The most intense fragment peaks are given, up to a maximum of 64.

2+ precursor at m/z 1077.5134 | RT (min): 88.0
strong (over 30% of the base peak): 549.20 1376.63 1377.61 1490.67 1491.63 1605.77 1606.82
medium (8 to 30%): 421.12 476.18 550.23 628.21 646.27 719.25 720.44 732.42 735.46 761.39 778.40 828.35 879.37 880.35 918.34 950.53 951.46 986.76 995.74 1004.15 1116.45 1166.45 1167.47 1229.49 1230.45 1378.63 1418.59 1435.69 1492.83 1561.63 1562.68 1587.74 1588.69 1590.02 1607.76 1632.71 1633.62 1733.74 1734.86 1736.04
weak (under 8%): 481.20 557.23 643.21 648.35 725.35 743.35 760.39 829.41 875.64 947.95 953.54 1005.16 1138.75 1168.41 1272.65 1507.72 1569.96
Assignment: AYVSTAANPITDAC[+57.0215]AVKC[+57.0215]IE
Chance of being right: 99%
Lower-ranked matches: -
Mods: carbamidomethylation on C14 and carbamidomethylation on C18 | Chemical formula: C91H148N24O32S2 | Calculated mass: 2153.0133 Da | Precursor mass error: -0.5 ppm | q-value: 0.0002 | Species: Schizosaccharomyces pombe | Neutral mass: 2153.012 Da
Ion assignments:
1376.63	y12+
549.20	y4+
1377.61	y12+ isotope
1605.77	b16+
1606.82	b16+ isotope
1490.67	y13+
1491.63	y13+ isotope
1166.45	y10+
1561.63	y14+
550.23	y4+ isotope
1562.68	y14+ isotope
1587.74	b16-H2O+
879.37	y7+
1004.15	b19++
1167.47	y10+ isotope
1733.74	y16+
950.53	y8+
761.39	b8-NH3+
421.12	y3+ or b4+
719.25	y6+
1435.69	b14+
1734.86	y16+ isotope
646.27	b7-H2O+
880.35	y7+ isotope
951.46	y8+ isotope
778.40	b8+
1418.59	b14-NH3+
1632.71	y15+
648.35	y5+
760.39	b8-H2O+

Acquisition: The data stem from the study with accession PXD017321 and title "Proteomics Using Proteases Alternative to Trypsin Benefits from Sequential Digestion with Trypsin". Species sampled: Schizosaccharomyces pombe OY26. Cells lysed in RIPA with protease inhibitors, short in-gel run on 4-12% Bis-Tris gel, reduction/alkylation, in-gel digestion (AspN or GluC, 16 h), C18 StageTip desalting; nanoLC C18 110 min gradient, Orbitrap Elite, top-20 CID in ion trap. Conditions of this sample: strain: oy26; material: whole cell lysate; extract: in-gel digest with GluC. Cleaved with Glu-C. Fragment spectra were generated by CID and measured on LTQ Orbitrap Elite. The fragment scans are low resolution (about ±0.5 m/z).